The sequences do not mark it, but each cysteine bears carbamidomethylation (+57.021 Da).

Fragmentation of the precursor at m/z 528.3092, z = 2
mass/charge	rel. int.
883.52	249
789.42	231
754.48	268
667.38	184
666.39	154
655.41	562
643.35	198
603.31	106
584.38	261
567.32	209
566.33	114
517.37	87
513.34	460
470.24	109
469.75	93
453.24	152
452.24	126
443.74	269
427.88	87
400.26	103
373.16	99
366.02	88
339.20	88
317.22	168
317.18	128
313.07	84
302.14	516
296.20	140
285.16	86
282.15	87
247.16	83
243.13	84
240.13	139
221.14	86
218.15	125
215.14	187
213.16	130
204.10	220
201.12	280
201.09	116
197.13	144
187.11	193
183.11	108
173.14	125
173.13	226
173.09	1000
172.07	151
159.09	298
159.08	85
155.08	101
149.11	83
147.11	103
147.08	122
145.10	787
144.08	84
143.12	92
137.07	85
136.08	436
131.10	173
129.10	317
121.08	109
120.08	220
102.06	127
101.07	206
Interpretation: TAEVAAPVVAK [secure]
Chemical formula: C47H82N12O15 | Calculated monoisotopic mass: 1054.6023 Da | Precursor error: +1.5 ppm | Cleavages seen: 8 of 10 | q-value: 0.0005 | Species: Physcomitrium patens
Matched peaks:
102.06: immonium E
129.10: y1-H2O
145.10: a2
147.11: y1
155.08: b2-H2O
173.09: b2
201.12: y2-NH3
218.15: y2
240.13: int AAP
296.20: int PVV
302.14: b3
317.22: y3
339.20: int VAAP
513.34: y5
584.38: y6
655.41: y7
754.48: y8
883.52: y9

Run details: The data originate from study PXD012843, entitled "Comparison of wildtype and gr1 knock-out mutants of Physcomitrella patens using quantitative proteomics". Material from Physcomitrium patens was analysed. 15N metabolic labelling of protonema, mill homogenisation, SDS extraction, FASP tryptic digestion; nanoLC C18 50 cm gradient on Q Exactive Plus, positive mode, top-12 HCD data-dependent acquisition. Sample details: material: protonema; treatment: high light; time: 1 h; mixed genotypes: wild type background (plastid roGFP2 sensor line) and gr1 knockout. The peptides result from digestion with trypsin. Fragmented using HCD.